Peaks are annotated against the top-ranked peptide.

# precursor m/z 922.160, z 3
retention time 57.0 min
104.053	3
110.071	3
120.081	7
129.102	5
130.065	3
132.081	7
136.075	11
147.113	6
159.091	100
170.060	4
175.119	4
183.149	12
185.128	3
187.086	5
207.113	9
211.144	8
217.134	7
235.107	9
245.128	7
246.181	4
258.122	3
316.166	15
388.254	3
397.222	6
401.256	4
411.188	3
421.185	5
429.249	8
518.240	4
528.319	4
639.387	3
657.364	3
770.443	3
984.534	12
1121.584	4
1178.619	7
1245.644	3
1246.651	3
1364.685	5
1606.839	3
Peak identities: none made
Candidate: unknown

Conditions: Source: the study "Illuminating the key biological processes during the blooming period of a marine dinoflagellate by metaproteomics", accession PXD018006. Taxon: Prorocentrum donghaiense. The proteins underwent trypsin digestion. These are HCD spectra acquired on Q Exactive HF.